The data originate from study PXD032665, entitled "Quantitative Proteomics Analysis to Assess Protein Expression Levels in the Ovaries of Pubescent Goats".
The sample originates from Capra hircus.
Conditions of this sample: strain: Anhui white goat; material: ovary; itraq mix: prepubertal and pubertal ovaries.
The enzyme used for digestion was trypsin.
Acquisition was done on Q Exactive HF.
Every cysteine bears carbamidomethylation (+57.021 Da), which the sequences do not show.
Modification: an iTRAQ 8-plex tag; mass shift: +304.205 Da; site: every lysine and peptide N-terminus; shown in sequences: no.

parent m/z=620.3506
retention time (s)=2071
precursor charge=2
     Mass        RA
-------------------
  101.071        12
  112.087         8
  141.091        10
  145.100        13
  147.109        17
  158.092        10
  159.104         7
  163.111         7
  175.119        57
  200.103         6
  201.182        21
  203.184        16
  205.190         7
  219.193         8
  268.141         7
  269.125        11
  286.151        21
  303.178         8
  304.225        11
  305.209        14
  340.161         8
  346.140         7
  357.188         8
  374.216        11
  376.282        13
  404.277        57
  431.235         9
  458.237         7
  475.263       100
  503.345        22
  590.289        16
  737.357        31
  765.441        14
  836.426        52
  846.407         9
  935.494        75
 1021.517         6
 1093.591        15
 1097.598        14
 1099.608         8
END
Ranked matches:
1. VVFDTAQR, 0.99
PTMs: only the fixed ones
Mass error: -4.8 ppm
Matched intensity: 60%
Bonds covered: 7 of 7
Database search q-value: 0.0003
Order taken from the database: none
Peak labels: 101.071 (imm Q), 112.087 (imm R-NH3), 158.092 (y1-NH3), 175.119 (y1), 200.103 (AQ internal), 286.151 (y2-NH3), 303.178 (y2), 357.188 (y3-NH3), 374.216 (y3), 376.282 (a1), 404.277 (b1), 458.237 (y4-NH3), 475.263 (y4), 503.345 (b2), 590.289 (y5), 737.357 (y6), 765.441 (b4), 836.426 (y7)